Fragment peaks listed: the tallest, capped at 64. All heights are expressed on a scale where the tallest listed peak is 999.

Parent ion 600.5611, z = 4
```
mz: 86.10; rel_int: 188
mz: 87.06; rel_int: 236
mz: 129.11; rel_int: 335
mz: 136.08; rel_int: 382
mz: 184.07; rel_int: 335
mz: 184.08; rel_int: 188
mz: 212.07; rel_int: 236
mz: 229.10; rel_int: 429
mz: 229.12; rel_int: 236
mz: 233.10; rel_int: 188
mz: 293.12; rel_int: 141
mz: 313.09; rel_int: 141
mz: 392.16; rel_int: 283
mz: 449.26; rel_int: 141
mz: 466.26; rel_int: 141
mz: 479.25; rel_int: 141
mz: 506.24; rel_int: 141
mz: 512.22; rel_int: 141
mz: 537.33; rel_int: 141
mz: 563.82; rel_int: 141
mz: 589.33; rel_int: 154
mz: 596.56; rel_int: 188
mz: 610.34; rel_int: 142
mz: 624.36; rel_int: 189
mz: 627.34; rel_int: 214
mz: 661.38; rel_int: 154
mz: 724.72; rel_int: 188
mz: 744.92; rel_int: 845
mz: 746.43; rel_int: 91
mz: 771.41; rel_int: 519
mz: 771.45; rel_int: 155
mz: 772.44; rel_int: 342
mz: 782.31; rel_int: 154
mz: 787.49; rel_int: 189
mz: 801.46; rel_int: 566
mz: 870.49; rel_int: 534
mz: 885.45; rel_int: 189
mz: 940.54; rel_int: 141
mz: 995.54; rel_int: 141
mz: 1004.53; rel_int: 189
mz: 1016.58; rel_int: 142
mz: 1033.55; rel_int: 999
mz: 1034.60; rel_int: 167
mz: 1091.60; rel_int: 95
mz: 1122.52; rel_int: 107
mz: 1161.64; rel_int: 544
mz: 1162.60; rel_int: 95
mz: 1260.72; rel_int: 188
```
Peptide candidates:
1. NNYENYIDIVKYVFSAYKR (99%)
Modified residues: none; Elemental formula: C112H163N27O32; Error: +8.1 ppm; Intensity explained: 54%; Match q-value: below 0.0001; Source protein: Polynucleotide 5'-hydroxyl-kinase NOL9 (NOL9, Q5SY16); Taxon: Homo sapiens; Neutral mass: 2398.215 Da; Order not fixed by the main ion series: E4-Y6, D8-I9, S15-R19
Assignments: y5 (624.36) | y6 (771.41) | y7 (870.49) | y8 (1033.55) | y9 (1161.64) | y10 (1260.72) | y12^2 (744.92) | y13^2 (801.46) | y16^2 (1004.53) | b2 (229.10) | b3 (392.16) | y3-NH3 (449.26) | y16-H2O^2 (995.54) | b2-NH3 (212.07) | a1 (87.06) | immonium Y (136.08)

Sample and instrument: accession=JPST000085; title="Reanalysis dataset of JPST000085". Species: Homo sapiens. Sample details: strain: 585A1 induced pluripotent stem cell line; material: cells. Proteins were digested with trypsin. The spectra were recorded on TripleTOF 5600.